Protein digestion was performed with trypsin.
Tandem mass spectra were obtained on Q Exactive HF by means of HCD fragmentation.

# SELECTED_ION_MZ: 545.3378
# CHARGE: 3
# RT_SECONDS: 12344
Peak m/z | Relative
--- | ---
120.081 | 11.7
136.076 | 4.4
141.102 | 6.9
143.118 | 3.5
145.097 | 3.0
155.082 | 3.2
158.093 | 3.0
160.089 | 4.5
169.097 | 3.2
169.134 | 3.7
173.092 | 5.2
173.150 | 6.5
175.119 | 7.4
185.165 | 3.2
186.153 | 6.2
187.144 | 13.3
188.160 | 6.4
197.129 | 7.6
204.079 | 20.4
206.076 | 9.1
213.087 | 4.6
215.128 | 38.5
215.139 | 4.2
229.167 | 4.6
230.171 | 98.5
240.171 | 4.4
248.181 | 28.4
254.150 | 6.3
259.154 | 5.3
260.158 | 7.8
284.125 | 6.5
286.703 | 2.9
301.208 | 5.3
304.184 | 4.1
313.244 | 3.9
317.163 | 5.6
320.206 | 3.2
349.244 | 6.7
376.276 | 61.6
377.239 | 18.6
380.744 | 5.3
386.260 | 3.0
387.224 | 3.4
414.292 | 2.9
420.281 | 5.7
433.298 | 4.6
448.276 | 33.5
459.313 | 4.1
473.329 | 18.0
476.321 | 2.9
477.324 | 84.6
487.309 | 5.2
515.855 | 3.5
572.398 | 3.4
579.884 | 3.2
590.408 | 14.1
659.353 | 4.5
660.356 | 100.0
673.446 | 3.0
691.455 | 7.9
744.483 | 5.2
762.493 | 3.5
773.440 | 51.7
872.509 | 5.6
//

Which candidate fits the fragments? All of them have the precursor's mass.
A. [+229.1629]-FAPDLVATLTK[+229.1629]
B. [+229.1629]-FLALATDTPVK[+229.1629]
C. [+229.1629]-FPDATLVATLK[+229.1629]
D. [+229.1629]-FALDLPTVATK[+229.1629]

Candidate A, [+229.1629]-FAPDLVATLTK[+229.1629]. b and y ion matches: 10 for A, 5 for B, 4 for C and 4 for D.

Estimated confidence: 99%
Explained peaks: 660.356 b4, 230.171 cleaved tag, 477.324 y2, 376.276 y1, 773.440 b5, 448.276 b2, 377.239 b1, 590.408 y3, 187.144 int. TL-CO, 120.081 imm. F, 691.455 y4, 197.129 int. TL-H2O, 141.102 int. AP-CO, 349.244 a1, 284.125 int. APD, 420.281 a2, 872.509 b6, 173.092 int. AT, 744.483 y5-H2O, 213.087 int. PD, 215.139 int. TL, 459.313 y2-H2O, 762.493 y5, 572.398 y3-H2O, 387.224 int. ATLT, 169.097 int. AP, 155.082 int. AT-H2O, 145.097 int. AT-CO, 673.446 y4-H2O, 286.703 y3-H2O++